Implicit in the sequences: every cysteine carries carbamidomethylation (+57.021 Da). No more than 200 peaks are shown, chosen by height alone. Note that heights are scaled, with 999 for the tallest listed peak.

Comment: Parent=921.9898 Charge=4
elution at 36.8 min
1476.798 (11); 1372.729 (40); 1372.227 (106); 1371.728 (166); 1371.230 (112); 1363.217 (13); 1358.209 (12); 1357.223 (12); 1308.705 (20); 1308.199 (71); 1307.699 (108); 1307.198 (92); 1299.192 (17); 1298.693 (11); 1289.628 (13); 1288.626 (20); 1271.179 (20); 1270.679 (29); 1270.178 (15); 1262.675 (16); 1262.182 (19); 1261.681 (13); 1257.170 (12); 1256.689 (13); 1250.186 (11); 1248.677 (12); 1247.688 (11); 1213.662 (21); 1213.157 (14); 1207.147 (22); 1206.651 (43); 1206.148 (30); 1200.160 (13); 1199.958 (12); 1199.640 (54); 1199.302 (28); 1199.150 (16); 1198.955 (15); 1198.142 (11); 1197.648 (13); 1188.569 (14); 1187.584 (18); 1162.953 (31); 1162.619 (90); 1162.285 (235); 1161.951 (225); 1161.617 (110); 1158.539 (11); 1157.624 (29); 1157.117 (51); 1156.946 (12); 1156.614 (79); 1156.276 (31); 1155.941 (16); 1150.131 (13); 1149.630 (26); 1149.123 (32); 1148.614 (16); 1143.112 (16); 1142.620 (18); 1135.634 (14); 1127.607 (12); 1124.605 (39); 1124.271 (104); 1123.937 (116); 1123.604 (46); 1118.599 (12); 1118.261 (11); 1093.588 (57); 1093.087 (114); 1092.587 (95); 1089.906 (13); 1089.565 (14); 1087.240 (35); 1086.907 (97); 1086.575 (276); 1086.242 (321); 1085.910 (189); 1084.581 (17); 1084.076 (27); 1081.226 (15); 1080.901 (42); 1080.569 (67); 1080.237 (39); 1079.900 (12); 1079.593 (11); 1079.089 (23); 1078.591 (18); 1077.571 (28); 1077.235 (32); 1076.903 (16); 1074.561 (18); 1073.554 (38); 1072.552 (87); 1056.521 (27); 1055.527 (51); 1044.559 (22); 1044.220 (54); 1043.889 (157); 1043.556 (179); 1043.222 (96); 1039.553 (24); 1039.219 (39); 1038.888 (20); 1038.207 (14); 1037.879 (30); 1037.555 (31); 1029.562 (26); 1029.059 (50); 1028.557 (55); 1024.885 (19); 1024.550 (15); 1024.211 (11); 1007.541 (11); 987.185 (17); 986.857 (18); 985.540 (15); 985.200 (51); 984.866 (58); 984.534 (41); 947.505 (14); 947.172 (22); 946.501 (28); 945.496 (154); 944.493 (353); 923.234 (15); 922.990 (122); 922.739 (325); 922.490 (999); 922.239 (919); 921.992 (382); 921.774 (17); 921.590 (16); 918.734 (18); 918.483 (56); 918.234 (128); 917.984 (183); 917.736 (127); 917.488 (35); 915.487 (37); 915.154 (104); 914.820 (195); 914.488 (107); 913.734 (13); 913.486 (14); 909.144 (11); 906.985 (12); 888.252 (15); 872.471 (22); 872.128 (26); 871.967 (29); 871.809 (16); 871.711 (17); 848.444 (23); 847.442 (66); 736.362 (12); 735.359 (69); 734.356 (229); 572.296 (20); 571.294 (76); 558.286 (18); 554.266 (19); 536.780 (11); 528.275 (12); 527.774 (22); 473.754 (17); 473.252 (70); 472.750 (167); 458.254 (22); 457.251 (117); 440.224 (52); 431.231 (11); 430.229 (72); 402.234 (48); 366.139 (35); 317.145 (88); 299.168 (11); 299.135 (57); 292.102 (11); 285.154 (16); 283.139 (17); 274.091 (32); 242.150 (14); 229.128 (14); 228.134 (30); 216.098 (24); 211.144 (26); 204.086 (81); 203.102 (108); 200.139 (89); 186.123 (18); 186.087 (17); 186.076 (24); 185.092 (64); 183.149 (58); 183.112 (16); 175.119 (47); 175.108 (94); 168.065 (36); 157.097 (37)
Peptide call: TTNIQGINLLFSSRRGHLFLQTDQPIYNPGQR
Confidence: 98%
Modified residues: none; Calculated mass: 3683.9285 Da; Bond coverage: 16 of 31; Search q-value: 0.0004; Observed mass: 3683.930 Da
Annotation: p 4+ 2nd isotope 922.490, p 4+ isotope 922.239, p 4+ 921.992, y8 944.493, p 4+ 3rd isotope 922.739, y28 3+ isotope 1086.242, y28 3+ 2nd isotope 1086.575, y30 3+ 2nd isotope 1162.285, y6 734.356, y30 3+ isotope 1161.951, b24 3+ isotope 914.820, y28 3+ 1085.910, p-NH3 4+ isotope 917.984, y27 3+ isotope 1043.556, y8 2+ 472.750, b24 2+ isotope 1371.728, y27 3+ 2nd isotope 1043.889, y8 isotope 945.496, p-NH3 4+ 2nd isotope 918.234, p-NH3 4+ 917.736, y4 457.251, y29 3+ isotope 1123.937, b24 2+ 1371.230, y30 3+ 1161.617, b2 203.102, b23 2+ isotope 1307.699, b24 3+ 914.488, b24 2+ 2nd isotope 1372.227, y29 3+ 2nd isotope 1124.271, b24 3+ 2nd isotope 915.154, y28 3+ 3rd isotope 1086.907, y27 3+ 1043.222, a2 175.108, b23 2+ 1307.198, y30 3+ 3rd isotope 1162.619, internal NI-CO 200.139, b3 317.145, y9 1072.552, y5 571.294, b4 430.229, b23 2+ 2nd isotope 1308.199, y8 2+ isotope 473.252, y6 isotope 735.359, y7 847.442, b2-H2O 185.092, internal PI-CO 183.149, b26 3+ isotope 984.866, b3-H2O 299.135, p-NH3 4+ 3rd isotope 918.483, y27 3+ 3rd isotope 1044.220, y4-NH3 440.224, y9-NH3 1055.527, b26 3+ 2nd isotope 985.200, a4 402.234, y1 175.119, y29 3+ 1123.604, b26 3+ 984.534, b24 2+ 3rd isotope 1372.729, y29 3+ 3rd isotope 1124.605, y9 isotope 1073.554, b24 3+ 3rd isotope 915.487, p-H2O 4+ 917.488, y19 2+ isotope 1149.123, b28 3+ isotope 1077.235, internal NI 228.134, b28 3+ 2nd isotope 1077.571, y8 2nd isotope 946.501, y9-NH3 isotope 1056.521, y19 2+ 2nd isotope 1149.630, internal PI 211.144, internal TN 216.098, y7 isotope 848.444, b19 2+ isotope 1079.089, y4 isotope 458.254, y11 1288.626, b23 2+ 3rd isotope 1308.705, y5 isotope 572.296, y26 3+ 2nd isotope 1024.885, y5-NH3 554.266, y10 1187.584, b5 558.286, b19 2+ 1078.591, y9 2nd isotope 1074.561, internal PGQ 283.139, y8 2+ 2nd isotope 473.754, internal QG 186.087, b23-NH3 2+ isotope 1299.192, internal GIN 285.154, y19 2+ 1148.614, b21 2+ 1199.150, b28 3+ 1076.903, y26 3+ isotope 1024.550, b26 3+ 3rd isotope 985.540, y4 2+ 229.128, internal IQ 242.150, y8 3rd isotope 947.505, y11 isotope 1289.628, y19 2+ 3rd isotope 1150.131, y6 2nd isotope 736.362, b23-NH3 2+ 1298.693, y26 3+ 1024.211, b4 isotope 431.231, b19 2+ 2nd isotope 1079.593, y9 2+ 536.780, internal IQG 299.168

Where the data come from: Experimental condition: material: plasma. The protease here was trypsin. Frag. method: HCD.